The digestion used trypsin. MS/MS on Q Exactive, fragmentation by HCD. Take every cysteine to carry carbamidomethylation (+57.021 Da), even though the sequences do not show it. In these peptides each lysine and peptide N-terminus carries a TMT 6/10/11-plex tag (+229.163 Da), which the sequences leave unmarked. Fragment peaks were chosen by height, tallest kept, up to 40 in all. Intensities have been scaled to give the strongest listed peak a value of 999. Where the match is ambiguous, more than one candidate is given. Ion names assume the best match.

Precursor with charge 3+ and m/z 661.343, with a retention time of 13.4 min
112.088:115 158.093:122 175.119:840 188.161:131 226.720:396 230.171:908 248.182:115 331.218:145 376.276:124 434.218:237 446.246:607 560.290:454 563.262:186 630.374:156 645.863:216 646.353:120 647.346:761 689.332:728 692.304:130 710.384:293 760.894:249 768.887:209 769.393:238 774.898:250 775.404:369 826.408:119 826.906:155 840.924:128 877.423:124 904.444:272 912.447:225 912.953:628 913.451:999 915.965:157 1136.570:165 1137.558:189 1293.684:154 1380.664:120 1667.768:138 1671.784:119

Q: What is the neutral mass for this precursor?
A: The neutral mass is 1981.007 Da, from (m/z − 1.00728) × 3.

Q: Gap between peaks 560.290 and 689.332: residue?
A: With a residue mass of 129.043, glutamate (E) matches the gap of 129.042.

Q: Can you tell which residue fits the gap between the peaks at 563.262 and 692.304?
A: The gap equals 129.042 and corresponds to glutamate (E), which has a residue mass of 129.043.

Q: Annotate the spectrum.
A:
* 175.119 = y1
* 434.218 = y3
* 563.262 = y4
* 692.304 = y5
* 1293.684 = y8
* 647.346 = y8^2
* 768.887 = y10^2
* 826.408 = y11^2
* 331.218 = b1
* 446.246 = b2
* 560.290 = b3
* 689.332 = b4
* 645.863 = b7^2
* 710.384 = b8^2
* 774.898 = b9^2
* 904.444 = b11^2
* 158.093 = y1-17
* 112.088 = immonium R-17
* 230.171 = intact tag
* 769.393 = y10^2 isotope
* 775.404 = b9^2 isotope
* 826.906 = y11^2 isotope

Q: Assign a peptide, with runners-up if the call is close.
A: TDNEPFKEEMQR, near certain, 99%

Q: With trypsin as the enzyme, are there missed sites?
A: Total missed: 1 (after K7).

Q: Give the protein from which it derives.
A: Beta-galactosidase 8 (BGAL8, Q9SCV4), residues 147 to 158 (other genes whose proteins hold it: 3).

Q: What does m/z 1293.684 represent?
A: It is y8 at m/z 1293.684: the last 8 residues (PFKEEMQR), charge 1+.

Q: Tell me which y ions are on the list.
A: y1, y3, y4, y5, y8, y10 and y11.